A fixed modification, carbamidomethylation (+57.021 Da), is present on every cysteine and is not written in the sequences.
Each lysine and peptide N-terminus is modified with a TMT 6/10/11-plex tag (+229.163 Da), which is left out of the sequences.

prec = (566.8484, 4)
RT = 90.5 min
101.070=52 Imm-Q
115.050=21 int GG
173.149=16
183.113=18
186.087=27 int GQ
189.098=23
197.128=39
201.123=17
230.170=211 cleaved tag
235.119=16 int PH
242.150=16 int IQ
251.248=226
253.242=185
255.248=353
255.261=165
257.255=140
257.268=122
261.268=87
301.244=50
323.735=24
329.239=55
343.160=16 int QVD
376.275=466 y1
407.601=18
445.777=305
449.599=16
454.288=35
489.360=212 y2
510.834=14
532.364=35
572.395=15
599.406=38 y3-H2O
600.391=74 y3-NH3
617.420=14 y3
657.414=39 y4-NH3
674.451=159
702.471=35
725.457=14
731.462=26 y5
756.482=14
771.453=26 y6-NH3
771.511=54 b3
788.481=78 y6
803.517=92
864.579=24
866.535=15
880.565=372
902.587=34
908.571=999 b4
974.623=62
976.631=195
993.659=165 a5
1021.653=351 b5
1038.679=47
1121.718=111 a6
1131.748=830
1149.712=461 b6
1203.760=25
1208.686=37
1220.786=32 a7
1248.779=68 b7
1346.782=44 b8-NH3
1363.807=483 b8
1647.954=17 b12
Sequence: SKPHIQVDIGGGQIK
Certainty: very high, 99%
Runners-up: none in contention
Modified residues: only the fixed ones
Explained intensity: 51%
Source protein: Endoplasmic reticulum chaperone BIP (A0A3Q2EDD4)
Residues: 122-136
Precursor neutral mass: 2263.364 Da
Residues the ladder does not order: S1-P3

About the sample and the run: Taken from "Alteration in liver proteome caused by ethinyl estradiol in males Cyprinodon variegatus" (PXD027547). Species of origin: Cyprinodon variegatus. The sample: run type: fraction series; material: liver; sex: male; TMT mix: 5 ethinyl estradiol 100 ng/L pools and 5 solvent control (DMSO) pools; time: 7 days exposure. Enzyme used for proteolysis: trypsin. MS used: LTQ Orbitrap Elite.